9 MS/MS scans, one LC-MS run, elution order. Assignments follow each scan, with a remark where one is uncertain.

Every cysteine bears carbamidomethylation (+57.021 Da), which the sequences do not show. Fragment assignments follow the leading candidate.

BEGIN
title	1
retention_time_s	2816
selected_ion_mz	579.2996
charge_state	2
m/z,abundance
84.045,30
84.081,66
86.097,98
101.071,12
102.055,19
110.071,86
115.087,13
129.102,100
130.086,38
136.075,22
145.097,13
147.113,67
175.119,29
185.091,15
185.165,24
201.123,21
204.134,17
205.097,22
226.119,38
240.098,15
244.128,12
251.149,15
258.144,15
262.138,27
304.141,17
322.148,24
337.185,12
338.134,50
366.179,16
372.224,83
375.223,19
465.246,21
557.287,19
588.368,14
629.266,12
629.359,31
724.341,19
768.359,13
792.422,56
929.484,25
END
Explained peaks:
147.113 y1
372.224 y3
629.359 y6
792.422 y7
929.484 y8
465.246 y8²⁺
366.179 b3
129.102 y1-H2O
130.086 y1-NH3
258.144 y2-NH3
201.123 a2
226.119 internal-PQ
84.045 Q-NH3 immonium
84.081 K-NH3 immonium
86.097 L/I immonium
101.071 Q immonium
110.071 H immonium
136.075 Y immonium
First choice: [+26.0157]-TTHYGSLPQK, probability 0.70 or none of these, probability 0.30
Measured neutral mass: 1156.585 Da

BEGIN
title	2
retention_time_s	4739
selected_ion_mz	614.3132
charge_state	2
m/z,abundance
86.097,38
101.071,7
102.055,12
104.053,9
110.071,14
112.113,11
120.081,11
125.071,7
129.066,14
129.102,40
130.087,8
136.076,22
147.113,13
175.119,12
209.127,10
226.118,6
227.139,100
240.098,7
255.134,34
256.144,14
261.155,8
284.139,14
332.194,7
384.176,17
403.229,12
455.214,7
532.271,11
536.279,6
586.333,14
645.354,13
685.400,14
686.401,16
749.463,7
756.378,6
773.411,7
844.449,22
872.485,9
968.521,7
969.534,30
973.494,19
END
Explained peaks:
147.113 y1
261.155 y2
332.194 y3
403.229 y4
532.271 y5
645.354 y6
773.411 y7
844.449 y8
973.494 y9
255.134 b2
384.176 b3
455.214 b4
129.102 y1-H2O
130.087 y1-NH3
227.139 a2
86.097 L/I immonium
101.071 Q immonium
102.055 E immonium
First choice: [+26.0157]-DLEAQIEAANK, probability 0.85 or none of these, probability 0.15
Precursor error: -2.0 ppm; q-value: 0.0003; Measured neutral mass: 1226.612 Da

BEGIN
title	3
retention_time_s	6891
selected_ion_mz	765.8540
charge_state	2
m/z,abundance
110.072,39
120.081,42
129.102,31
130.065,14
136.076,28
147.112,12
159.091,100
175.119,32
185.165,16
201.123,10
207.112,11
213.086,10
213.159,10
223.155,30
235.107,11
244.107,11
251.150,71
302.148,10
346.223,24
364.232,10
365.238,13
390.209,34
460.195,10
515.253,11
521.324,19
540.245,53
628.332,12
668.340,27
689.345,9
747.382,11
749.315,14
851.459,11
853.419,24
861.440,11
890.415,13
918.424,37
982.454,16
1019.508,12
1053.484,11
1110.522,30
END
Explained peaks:
540.245 y5
668.340 y6
853.419 y8
982.454 y9
1110.522 y11
235.107 b2
460.195 b4-H2O
207.112 a2
244.107 internal-WG
302.148 internal-PGF
120.081 F immonium
136.076 Y immonium
159.091 W immonium
First choice: FSWGAEGQKPGFGY, probability 0.99
Elemental formula: C73H95N17O20; Precursor error: -0.3 ppm; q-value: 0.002; Measured neutral mass: 1529.693 Da; Specificity: one end was not made by the enzyme

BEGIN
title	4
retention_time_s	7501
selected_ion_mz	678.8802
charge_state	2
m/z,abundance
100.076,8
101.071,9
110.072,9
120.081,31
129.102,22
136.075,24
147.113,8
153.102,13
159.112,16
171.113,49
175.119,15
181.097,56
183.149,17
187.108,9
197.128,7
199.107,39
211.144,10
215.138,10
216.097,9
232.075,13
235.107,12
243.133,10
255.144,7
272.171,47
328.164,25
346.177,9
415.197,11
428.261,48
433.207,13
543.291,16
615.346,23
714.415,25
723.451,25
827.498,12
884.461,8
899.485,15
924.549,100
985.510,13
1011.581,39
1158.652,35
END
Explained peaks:
175.119 y1
272.171 y2
615.346 y5
714.415 y6
827.498 y7
924.549 y8
1011.581 y9
1158.652 y10
199.107 b2
346.177 b3
433.207 b4
255.144 y2-NH3
181.097 b2-H2O
328.164 b3-H2O
415.197 b4-H2O
171.113 a2
183.149 internal-PI-CO
197.128 internal-TL-H2O
211.144 internal-PI
215.138 internal-TL
235.107 internal-FS
243.133 internal-LE
120.081 F immonium
First choice: [+26.0157]-ATFSPIVTLEPR, probability 0.85 or none of these, probability 0.15
Precursor error: +0.7 ppm; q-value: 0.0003; Measured neutral mass: 1355.746 Da

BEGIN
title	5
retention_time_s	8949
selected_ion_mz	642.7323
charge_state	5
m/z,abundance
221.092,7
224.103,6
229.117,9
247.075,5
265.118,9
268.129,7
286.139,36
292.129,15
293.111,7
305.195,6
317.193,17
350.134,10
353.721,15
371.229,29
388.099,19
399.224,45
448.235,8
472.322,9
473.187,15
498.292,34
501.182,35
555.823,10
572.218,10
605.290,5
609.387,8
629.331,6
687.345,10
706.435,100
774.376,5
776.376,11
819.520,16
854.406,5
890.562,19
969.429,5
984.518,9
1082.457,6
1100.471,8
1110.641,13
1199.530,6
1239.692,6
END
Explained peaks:
472.322 y4
609.387 y5
305.195 y5²⁺
706.435 y6
353.721 y6²⁺
819.520 y7
890.562 y8
1110.641 y10
555.823 y10²⁺
1239.692 y11
229.117 b2
286.139 b3
399.224 b4
498.292 b5
629.331 b6
268.129 b3-H2O
371.229 a4
221.092 internal-GY
247.075 internal-MD
265.118 internal-YE-CO
292.129 internal-GYA
293.111 internal-YE
350.134 internal-YEG
First choice: [+26.0157]-TTGIVMDSGDGVTHTVPIYEGYALPHAILR, probability 0.40 or none of these, probability 0.60
Measured neutral mass: 3208.625 Da

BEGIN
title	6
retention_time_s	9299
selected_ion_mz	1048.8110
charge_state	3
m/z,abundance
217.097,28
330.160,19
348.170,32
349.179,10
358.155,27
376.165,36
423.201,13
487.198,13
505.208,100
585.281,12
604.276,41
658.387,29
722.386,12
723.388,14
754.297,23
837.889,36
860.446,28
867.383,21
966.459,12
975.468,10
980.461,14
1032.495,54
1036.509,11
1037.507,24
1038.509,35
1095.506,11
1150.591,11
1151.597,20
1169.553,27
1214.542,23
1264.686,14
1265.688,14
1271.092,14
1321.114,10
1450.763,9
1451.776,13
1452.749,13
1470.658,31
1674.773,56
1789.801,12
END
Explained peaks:
658.387 y5
860.446 y7
975.468 y8
1032.495 y9
1169.553 y10
585.281 y10²⁺
1674.773 y15
837.889 y15²⁺
1789.801 y16
980.461 y18²⁺
1214.542 y22²⁺
376.165 b2
505.208 b3
604.276 b4
1470.658 b12
358.155 b2-H2O
487.198 b3-H2O
348.170 a2
423.201 internal-HGID
First choice: [+42.0106]-FWEVISDEHGIDPTGSYHGDSDLQLER, probability 0.40 or none of these, probability 0.60
Measured neutral mass: 3143.411 Da

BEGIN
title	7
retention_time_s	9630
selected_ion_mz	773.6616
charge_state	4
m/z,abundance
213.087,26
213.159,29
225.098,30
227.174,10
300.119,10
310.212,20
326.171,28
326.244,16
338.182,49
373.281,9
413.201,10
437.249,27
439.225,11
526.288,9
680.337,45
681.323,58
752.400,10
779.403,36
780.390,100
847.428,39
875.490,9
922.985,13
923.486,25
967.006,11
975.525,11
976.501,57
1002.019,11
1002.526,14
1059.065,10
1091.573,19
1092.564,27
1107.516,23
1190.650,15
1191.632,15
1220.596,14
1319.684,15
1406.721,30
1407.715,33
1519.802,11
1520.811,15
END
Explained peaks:
373.281 y3
1091.573 y9
1190.650 y10
1319.684 y11
1406.721 y12
1519.802 y13
922.985 y16²⁺
1002.019 y18²⁺
225.098 b2
338.182 b3
437.249 b4
681.323 b6
780.390 b7
439.225 b8²⁺
976.501 b9
1407.715 b26-H2O²⁺
213.087 internal-PD
213.159 internal-LV
227.174 internal-LL
300.119 internal-SPD
310.212 internal-PVL
326.171 internal-EVP
413.201 internal-SPDL
526.288 internal-PDLLS
923.486 y16²⁺+i
1002.526 y18²⁺+i
1520.811 y13+i
First choice: SHLVN[+0.9840]EVPVLASPDLLSEVSEMKQDLIK, probability 0.75 or SHLVNEVPVLASPDLLSEVSEMKQDLIK picked at isotope +1, probability 0.05 or none of these, probability 0.20
Measured neutral mass: 3090.617 Da

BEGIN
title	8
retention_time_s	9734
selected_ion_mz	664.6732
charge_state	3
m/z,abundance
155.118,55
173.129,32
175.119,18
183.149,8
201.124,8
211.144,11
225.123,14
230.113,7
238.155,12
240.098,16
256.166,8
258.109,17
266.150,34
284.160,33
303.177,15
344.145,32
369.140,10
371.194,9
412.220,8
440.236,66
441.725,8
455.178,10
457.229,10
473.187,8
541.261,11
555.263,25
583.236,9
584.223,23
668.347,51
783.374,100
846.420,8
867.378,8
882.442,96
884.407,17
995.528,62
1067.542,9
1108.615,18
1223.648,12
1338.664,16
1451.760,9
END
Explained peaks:
175.119 y1
303.177 y2
440.236 y3
555.263 y4
668.347 y5
783.374 y6
882.442 y7
441.725 y7²⁺
995.528 y8
1108.615 y9
1223.648 y10
1338.664 y11
1451.760 y12
284.160 b2
412.220 b3
541.261 b4
884.407 b7
846.420 y14-NH3²⁺
266.150 b2-H2O
867.378 b7-NH3
256.166 a2
230.113 internal-QE-CO
240.098 internal-QE-H2O
258.109 internal-QE
344.145 internal-LDD
371.194 internal-QEL
457.229 internal-LDDL
473.187 internal-ELDD
First choice: [+42.0106]-LQQELDDLLVDLDHQR, probability 0.85 or none of these, probability 0.15
Elemental formula: C85H138N24O31; Precursor error: +0.9 ppm; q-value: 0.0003; Measured neutral mass: 1990.998 Da

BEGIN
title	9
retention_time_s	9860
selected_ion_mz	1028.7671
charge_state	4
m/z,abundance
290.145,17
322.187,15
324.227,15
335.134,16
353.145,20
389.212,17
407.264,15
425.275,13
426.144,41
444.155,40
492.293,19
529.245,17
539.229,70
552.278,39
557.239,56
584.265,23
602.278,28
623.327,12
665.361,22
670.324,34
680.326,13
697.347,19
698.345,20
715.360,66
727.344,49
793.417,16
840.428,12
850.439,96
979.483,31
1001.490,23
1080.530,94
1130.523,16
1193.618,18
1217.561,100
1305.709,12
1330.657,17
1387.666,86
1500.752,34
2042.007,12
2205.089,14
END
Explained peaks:
290.145 y2
389.212 y3
552.278 y4
665.361 y5
793.417 y6
850.439 y7
979.483 y8
1080.530 y9
1193.618 y10
602.278 b6
715.360 b7
670.324 y11-NH3²⁺
584.265 b6-H2O
697.347 b7-H2O
324.227 internal-IPI
425.275 internal-PILT
First choice: N[+0.9840]GSITQIPILTMPNDDITHPIPDLTGYITEGQIYVDR, probability 0.80 or none of these, probability 0.20
Measured neutral mass: 4111.039 Da

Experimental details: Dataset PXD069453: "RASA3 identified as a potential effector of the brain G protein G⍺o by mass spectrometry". The biological source of the sample is Mus musculus. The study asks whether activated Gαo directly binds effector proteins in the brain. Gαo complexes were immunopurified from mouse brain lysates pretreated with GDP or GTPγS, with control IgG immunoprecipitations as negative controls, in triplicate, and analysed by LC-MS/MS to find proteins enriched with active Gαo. Whole brain lysate pretreated with GDP or GTPγS; anti-Gαo or control IgG crosslinked-bead IP; short SDS-PAGE gel plug, in-gel trypsin digestion; nanoACQUITY UPLC C18, Q Exactive Plus DDA HCD. Conditions of this sample: material: whole brain lysate immunoprecipitate; treatment: control IgG IP; extract: gel plug in-gel tryptic digest. Peptides were produced with trypsin as the protease. For these measurements the instrument was Q Exactive Plus.